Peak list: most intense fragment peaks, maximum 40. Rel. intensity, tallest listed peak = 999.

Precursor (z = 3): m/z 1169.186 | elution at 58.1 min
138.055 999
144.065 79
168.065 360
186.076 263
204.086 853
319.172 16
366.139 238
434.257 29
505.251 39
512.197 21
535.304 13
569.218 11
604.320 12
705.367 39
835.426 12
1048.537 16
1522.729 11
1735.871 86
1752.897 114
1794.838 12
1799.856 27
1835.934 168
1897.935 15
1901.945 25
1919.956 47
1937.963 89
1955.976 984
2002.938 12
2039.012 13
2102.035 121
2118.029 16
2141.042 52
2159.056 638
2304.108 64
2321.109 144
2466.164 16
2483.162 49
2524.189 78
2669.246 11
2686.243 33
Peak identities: ox HexNAc fragment = 138.06 | ox HexNAc fragment = 144.07 | ox HexNAc-2H2O = 168.07 | ox HexNAc-H2O = 186.08 | ox HexNAc = 204.09 | y3 = 319.17 | ox HexHexNAc = 366.14 | b1 = 434.26 | y4 = 505.25 | ox HexHexNAcFuc = 512.20 | b2 = 535.30 | y5 = 604.32 | y6 = 705.37 | b4 = 835.43 | b6 = 1048.54 | Y0 = 1752.90 | Y1 = 1955.98 | Y1+Fuc = 2102.04 | Y2 = 2159.06 | Y3 = 2321.11 | Y4 = 2483.16
Peptide call: (+304.21)-ETWNNVTVWGSR carrying about 1753 Da of N-glycan of unsettled composition [very likely]

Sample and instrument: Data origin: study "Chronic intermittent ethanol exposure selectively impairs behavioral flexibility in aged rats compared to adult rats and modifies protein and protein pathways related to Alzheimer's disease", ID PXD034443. The biological material was derived from Rattus norvegicus. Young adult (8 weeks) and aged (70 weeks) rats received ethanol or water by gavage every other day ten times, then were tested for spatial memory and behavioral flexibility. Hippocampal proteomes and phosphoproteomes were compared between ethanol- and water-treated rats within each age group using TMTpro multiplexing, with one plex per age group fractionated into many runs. Sample conditions: material: hippocampus; time: young adult (8 weeks old at start); tmt mix: ethanol gavage and water gavage rats; fraction: 24. Digestion was done with trypsin. Data acquired on Q Exactive HF.